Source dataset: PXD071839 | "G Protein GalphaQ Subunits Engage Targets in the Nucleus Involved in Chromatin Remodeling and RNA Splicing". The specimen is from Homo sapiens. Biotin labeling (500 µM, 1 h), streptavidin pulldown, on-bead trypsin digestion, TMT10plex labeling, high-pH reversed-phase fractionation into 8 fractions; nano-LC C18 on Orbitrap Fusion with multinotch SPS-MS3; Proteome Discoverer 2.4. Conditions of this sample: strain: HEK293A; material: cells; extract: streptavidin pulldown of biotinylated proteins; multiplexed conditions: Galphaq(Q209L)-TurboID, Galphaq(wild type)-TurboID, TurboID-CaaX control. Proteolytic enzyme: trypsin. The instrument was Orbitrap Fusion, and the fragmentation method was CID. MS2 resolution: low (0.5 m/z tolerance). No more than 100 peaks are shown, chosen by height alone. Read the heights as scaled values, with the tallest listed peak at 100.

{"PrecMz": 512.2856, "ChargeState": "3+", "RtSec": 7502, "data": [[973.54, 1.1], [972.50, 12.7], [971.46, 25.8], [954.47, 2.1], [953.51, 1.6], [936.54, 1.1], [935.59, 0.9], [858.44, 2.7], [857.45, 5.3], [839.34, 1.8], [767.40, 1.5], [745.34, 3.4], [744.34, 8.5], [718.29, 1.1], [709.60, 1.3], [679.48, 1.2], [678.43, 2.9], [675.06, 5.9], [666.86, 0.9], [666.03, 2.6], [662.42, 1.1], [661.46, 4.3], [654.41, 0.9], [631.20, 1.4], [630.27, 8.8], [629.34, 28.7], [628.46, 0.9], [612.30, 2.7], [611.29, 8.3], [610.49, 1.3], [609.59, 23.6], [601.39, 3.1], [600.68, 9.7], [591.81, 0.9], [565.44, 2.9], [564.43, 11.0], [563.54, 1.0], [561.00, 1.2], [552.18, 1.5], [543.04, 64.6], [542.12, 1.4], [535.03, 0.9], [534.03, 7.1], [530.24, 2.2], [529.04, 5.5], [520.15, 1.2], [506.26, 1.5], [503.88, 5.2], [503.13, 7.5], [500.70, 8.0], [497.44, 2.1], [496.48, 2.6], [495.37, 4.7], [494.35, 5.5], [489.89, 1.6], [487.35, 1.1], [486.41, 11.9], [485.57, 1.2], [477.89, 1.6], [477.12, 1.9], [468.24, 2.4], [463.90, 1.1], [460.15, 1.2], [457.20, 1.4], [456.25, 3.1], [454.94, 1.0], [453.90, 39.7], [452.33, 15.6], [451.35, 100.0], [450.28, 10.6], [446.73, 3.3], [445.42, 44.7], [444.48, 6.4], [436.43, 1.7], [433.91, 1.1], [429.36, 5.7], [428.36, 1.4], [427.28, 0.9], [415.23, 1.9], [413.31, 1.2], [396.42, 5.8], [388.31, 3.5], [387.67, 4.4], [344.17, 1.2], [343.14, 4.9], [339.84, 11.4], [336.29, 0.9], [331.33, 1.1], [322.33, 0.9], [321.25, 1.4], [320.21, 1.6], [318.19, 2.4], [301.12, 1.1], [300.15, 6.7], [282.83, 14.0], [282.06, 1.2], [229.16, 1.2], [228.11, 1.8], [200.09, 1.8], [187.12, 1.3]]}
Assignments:
  282.83 y2++
  300.15 b3-H2O+
  318.19 b3+
  339.84 y3++
  396.42 y4++
  429.36 b8++
  451.35 y1+
  452.33 y1+ iso1
  453.90 y5++
  486.41 b9++
  494.35 y6-H2O++
  543.04 b10++
  564.43 y2+
  565.44 y2+ iso1
  609.59 y8++
  611.29 b6-H2O+
  612.30 b6-H2O+ iso1
  629.34 b6+
  630.27 b6+ iso1
  661.46 y3-NH3+
  662.42 y3-NH3+ iso1
  675.06 y9++
  678.43 y3+
  679.48 y3+ iso1
  744.34 b7+
  745.34 b7+ iso1
  857.45 b8+
  858.44 b8+ iso1
  954.47 b9-NH3+
  971.46 b9+
  972.50 b9+ iso1
Sequences that fit:
* VSMPDVDLNLK(+304.21) | 0.99
Modifications: a TMTpro tag on K11
Chemical formula: C61[13C]7H116N14[15N]2O21S
Mass error: -3.1 ppm
Intensity explained: 68%
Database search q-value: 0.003
Protein match: Neuroblast differentiation-associated protein AHNAK (AHNAK, Q09666)
Residues: 1781-1791
Taxon: Homo sapiens
Residues whose order the peaks leave open: V1-S2, P4-V6